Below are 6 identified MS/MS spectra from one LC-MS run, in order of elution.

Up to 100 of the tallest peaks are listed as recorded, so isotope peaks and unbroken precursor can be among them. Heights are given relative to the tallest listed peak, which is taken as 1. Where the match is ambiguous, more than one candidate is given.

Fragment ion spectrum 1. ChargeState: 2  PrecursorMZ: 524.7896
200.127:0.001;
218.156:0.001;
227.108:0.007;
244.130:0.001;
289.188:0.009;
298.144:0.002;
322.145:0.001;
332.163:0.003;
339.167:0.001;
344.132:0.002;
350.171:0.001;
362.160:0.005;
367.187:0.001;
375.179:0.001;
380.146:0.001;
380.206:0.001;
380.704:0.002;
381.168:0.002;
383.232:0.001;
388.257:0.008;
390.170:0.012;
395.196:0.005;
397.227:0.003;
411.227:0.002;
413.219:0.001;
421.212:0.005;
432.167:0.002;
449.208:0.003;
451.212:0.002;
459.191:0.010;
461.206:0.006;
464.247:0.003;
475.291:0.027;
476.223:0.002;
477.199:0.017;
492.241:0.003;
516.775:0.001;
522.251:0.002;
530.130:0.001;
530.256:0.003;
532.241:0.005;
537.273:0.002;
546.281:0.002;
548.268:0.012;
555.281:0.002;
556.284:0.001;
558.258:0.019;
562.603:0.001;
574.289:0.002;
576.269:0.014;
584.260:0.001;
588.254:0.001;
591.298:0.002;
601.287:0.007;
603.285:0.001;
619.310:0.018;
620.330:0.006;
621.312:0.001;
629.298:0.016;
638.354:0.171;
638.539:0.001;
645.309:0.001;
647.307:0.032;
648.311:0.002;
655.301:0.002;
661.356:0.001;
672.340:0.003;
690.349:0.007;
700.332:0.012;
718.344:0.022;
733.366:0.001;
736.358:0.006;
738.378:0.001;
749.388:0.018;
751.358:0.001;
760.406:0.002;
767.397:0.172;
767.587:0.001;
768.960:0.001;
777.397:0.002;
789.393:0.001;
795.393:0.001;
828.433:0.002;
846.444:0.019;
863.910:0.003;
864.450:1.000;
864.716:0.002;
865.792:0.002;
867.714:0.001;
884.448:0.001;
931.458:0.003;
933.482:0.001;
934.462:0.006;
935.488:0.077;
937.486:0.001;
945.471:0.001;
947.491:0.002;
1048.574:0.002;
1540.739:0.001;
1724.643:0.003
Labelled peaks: 864.450 y8, 767.397 y7, 638.354 y6, 935.488 y9, 647.307 int PEYSVA, 475.291 y5, 846.444 y8-H2O, 749.388 y7-H2O, 477.199 int PEYS, 576.269 int PEYSV, 390.170 int PEY, 289.188 y3, 388.257 y4, 461.206 int APEY, 421.212 int YSVA, 332.163 int YSV-H2O, 648.311 int PEYSVA M+1, 1048.574 p, 298.144 int APE, 411.227 b4, 574.289 b5, 350.171 int YSV, 380.146 int EYS, 383.232 a4, 884.448 b9-H2O
Best hit: LAPEYSVAAK 0.99
Monoisotopic mass: 1047.5601 Da
Share of listed intensity explained: 86%
Order taken from the database: A8-K10

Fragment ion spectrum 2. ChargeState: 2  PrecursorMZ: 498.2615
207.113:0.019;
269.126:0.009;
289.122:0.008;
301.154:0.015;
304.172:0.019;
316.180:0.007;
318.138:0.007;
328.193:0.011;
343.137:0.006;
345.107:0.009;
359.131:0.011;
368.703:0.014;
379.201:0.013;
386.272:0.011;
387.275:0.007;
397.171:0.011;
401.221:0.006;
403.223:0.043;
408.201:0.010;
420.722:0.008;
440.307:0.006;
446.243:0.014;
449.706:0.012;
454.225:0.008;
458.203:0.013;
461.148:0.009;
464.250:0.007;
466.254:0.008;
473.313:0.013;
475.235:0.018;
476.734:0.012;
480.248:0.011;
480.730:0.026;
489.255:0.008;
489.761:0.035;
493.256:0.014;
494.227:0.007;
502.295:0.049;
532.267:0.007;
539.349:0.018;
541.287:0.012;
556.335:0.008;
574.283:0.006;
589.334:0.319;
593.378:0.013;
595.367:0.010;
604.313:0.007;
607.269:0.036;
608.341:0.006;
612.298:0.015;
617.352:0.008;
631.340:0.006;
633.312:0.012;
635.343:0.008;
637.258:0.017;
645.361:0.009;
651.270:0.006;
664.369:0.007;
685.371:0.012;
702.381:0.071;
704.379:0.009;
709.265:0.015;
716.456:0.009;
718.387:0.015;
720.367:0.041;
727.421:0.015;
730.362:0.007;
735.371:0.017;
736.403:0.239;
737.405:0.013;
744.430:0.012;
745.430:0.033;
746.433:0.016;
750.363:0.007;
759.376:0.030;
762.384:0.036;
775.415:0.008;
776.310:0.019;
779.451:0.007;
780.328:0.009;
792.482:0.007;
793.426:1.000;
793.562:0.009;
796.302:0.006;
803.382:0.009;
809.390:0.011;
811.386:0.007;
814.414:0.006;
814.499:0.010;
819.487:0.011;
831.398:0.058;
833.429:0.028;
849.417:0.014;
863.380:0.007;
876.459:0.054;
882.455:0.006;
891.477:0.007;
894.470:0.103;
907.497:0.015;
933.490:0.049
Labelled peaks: 793.426 y7, 589.334 y5, 736.403 y6, 894.470 y8, 876.459 y8-H2O, 502.295 y4, 403.223 y3, 718.387 y6-H2O, 368.703 y6++, 737.405 y6 M+1, 803.382 b8-H2O, 775.415 y7-H2O, 489.255 p-H2O++, 494.227 b5
Best hit: TTGFSVVER 0.99
Monoisotopic mass: 994.5084 Da
Share of listed intensity explained: 61%
Order taken from the database: V7-R9

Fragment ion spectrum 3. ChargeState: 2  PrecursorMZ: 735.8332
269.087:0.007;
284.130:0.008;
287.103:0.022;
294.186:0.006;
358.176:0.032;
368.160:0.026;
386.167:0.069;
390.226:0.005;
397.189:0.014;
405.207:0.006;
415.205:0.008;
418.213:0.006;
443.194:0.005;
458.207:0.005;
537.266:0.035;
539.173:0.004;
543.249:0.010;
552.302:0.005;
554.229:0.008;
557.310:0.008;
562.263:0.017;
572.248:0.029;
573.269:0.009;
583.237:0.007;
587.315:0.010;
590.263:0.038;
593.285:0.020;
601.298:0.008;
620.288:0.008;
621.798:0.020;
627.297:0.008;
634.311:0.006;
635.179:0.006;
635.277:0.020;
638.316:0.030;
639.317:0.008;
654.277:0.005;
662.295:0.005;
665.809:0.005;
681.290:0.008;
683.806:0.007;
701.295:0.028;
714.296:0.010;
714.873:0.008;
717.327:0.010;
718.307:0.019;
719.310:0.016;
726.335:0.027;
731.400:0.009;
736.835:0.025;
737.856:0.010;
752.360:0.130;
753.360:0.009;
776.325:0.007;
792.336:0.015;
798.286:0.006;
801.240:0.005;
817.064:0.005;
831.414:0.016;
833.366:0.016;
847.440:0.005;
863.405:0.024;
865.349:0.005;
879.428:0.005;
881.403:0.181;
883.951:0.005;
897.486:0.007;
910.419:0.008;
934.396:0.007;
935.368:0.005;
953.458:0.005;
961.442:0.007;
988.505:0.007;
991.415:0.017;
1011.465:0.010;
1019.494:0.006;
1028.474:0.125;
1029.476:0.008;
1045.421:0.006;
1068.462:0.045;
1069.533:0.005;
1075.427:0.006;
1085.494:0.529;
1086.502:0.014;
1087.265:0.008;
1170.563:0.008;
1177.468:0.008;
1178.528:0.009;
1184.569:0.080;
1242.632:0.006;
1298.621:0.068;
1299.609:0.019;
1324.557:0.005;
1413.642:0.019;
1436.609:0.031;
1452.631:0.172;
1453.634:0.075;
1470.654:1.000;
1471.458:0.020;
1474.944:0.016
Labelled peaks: 1470.654 p, 1085.494 y10, 881.403 y8, 752.360 y7, 1028.474 y9, 1184.569 y11, 386.167 b5, 1298.621 y13, 1068.462 y10-NH3, 590.263 b7, 537.266 y5, 358.176 a5, 638.316 y6, 572.248 b7-H2O, 701.295 b8-H2O, 368.160 b5-H2O, 863.405 y8-H2O, 287.103 b4, 1413.642 y14, 991.415 b11, 562.263 a7, 1086.502 y10 M+1, 543.249 y10++, 1011.465 y9-NH3, 753.360 y7 M+1, 639.317 y6 M+1, 1029.476 y9 M+1, 1177.468 b13, 269.087 b4-H2O, 934.396 b10, 294.186 y2, 405.207 y3-H2O, 1324.557 b14, 443.194 b6
Best hit: GDGGVGFENTGGEFK 0.99
Monoisotopic mass: 1469.6423 Da
Share of listed intensity explained: 75%
Order taken from the database: G12-E13

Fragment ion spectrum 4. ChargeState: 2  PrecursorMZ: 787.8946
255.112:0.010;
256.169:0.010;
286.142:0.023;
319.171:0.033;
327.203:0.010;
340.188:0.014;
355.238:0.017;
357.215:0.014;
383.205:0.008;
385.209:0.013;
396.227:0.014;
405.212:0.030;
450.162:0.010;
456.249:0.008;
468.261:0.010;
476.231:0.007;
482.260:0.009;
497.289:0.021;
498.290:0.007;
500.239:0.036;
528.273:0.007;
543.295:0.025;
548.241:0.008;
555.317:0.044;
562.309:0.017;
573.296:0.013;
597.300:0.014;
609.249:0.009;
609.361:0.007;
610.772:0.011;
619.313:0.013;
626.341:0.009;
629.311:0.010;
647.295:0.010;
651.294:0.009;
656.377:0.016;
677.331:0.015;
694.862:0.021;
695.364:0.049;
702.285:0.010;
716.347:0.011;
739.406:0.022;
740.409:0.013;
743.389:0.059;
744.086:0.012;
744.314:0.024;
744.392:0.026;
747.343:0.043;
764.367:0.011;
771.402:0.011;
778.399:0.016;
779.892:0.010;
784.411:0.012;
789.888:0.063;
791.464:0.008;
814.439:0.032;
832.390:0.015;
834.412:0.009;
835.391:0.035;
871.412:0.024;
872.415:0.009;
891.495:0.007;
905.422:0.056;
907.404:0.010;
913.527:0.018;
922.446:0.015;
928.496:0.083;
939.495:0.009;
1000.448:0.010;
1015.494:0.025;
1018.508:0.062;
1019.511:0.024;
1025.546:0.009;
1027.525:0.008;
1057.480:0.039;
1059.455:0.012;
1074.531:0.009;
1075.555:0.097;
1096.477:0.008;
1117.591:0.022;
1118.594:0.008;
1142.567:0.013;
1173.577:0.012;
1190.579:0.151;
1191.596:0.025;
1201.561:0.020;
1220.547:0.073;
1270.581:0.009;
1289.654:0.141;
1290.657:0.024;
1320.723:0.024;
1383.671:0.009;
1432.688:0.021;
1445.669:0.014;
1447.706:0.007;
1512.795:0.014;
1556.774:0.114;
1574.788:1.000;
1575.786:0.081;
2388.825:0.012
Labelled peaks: 1574.788 p, 1190.579 y11, 1289.654 y12, 1075.555 y10, 928.496 y9, 1575.786 p M+1, 500.239 b5, 814.439 y8, 543.295 y5, 1015.494 b10-NH3, 744.314 b7-NH3, 1290.657 y12 M+1, 286.142 b3, 694.862 y13++, 656.377 y6, 832.390 b8, 357.215 a4, 385.209 b4, 619.313 a6, 1173.577 y11-NH3, 647.295 b6
Best hit: GEVVDFNASIHTSAK 0.99
Monoisotopic mass: 1573.7736 Da
Share of listed intensity explained: 55%
Order taken from the database: G1-E2, H11-K15
Looks chimeric with: AALVYGQMNEPPGAR/2 at m/z 787.40, with 256.169 b3, 355.238 b4, 497.289 y5, 871.412 y8

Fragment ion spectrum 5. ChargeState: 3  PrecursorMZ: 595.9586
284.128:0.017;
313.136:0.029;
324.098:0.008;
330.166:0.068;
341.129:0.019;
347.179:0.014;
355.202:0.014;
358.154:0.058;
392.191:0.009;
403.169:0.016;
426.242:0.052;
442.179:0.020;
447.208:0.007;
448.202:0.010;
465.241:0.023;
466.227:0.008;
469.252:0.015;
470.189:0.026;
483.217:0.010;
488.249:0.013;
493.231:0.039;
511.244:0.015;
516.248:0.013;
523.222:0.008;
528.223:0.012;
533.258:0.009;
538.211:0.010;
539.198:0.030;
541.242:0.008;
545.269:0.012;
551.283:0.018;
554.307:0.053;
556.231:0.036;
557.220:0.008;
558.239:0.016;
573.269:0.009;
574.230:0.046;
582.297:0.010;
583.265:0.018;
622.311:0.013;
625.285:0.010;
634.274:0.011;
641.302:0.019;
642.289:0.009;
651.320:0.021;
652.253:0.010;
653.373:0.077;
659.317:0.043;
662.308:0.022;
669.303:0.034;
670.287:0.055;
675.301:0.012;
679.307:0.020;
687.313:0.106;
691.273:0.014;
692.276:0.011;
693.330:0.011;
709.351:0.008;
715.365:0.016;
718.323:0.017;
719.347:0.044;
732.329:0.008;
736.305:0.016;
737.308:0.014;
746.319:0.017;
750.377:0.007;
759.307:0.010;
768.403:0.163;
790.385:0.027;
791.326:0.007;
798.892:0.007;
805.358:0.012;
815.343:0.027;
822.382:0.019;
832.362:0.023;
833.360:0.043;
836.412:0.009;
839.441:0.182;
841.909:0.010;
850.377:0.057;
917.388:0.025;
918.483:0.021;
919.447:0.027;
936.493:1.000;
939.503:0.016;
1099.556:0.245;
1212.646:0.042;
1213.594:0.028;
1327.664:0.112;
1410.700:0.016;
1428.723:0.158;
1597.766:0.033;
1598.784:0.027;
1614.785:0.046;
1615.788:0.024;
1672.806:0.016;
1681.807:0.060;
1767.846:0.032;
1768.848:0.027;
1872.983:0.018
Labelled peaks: 936.493 y9, 1099.556 y10, 839.441 y8, 768.403 y7, 1428.723 y13, 1327.664 y12, 687.313 b6, 653.373 y6, 330.166 int TDL, 358.154 b3, 850.377 b7, 670.287 b6-NH3, 554.307 y5, 426.242 y4, 574.230 b5, 1614.785 y14, 833.360 b7-NH3, 659.317 a6, 1212.646 y11, 493.231 int TDLY, 669.303 b6-H2O, 1597.766 y14-NH3, 1615.788 y14 M+1, 832.362 b7-H2O, 918.483 y9-H2O, 442.179 b4-NH3, 341.129 b3-NH3, 822.382 a7, 284.128 int PAD, 1410.700 y13-H2O, 516.248 int WTDL, 836.412 y15++, 798.892 y14-H2O++
Best hit: NGWTDLYPADVQAHAK 0.99
Monoisotopic mass: 1784.8482 Da
Share of listed intensity explained: 72%
Order taken from the database: A13-K16

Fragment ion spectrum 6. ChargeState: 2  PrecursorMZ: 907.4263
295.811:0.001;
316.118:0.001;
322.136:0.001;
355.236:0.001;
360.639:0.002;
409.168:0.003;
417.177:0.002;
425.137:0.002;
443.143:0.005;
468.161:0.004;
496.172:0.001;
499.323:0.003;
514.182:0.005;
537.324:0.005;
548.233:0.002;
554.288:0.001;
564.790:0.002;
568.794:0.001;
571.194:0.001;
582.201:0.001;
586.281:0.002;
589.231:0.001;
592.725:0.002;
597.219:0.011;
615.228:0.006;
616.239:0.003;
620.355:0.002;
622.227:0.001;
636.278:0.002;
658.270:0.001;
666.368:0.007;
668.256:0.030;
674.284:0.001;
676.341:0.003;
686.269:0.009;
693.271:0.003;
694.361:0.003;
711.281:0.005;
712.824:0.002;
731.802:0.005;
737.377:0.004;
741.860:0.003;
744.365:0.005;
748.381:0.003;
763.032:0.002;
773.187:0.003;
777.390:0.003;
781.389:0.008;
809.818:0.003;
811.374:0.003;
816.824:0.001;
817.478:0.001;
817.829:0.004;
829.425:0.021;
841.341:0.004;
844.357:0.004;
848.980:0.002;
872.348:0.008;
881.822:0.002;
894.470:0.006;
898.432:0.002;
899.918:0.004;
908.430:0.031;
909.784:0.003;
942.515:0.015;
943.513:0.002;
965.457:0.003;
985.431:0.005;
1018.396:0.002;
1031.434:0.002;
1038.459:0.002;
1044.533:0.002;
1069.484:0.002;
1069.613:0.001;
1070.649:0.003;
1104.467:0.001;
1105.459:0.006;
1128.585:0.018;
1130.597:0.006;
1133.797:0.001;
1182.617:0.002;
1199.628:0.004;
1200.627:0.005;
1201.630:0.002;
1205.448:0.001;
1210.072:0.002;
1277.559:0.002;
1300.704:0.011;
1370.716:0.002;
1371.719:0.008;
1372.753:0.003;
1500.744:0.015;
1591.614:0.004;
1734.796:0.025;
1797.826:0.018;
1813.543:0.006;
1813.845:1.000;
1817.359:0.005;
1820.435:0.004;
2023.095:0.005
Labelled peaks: 1813.845 p, 668.256 b7-H2O, 829.425 y6, 1128.585 y8, 942.515 y7, 1500.744 y12, 597.219 b6-H2O, 686.269 b7, 872.348 b8, 1371.719 y11, 666.368 y5, 615.228 b6, 514.182 b5, 985.431 b9, 537.324 y4, 443.143 b4, 1200.627 y9 M+1, 1199.628 y9, 741.860 y12-H2O++, 811.374 b14-H2O++, 898.432 p-H2O++, 425.137 b4-H2O, 1201.630 y9 M+2, 943.513 y7 M+1, 564.790 y8++, 1182.617 y9-NH3, 658.270 a7, 496.172 b5-H2O
Best hit: [Gln->pyro-Glu]-QSDEATAWLYEAYKR 0.90
Monoisotopic mass: 1812.8319 Da
Share of listed intensity explained: 81%
Order taken from the database: Q1-D3, A12-R15

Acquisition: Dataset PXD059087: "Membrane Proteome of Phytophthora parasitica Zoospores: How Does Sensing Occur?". Sample origin: Phytophthora nicotianae. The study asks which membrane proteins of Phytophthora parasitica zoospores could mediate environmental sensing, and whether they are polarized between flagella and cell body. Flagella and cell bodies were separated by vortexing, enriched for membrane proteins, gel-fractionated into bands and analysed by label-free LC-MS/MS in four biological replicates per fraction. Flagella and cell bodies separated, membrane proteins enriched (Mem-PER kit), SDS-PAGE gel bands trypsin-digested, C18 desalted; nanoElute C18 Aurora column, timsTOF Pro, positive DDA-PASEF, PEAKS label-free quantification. Conditions of this sample: material: zoospore flagella membrane fraction; time: zoospore stage; medium: V8 liquid medium, then 2% water agar for 7 days, zoospores released in water; extract: membrane-enriched (Mem-PER), SDS-PAGE gel band in-gel tryptic digest. The protease here was trypsin. Run on timsTOF Pro.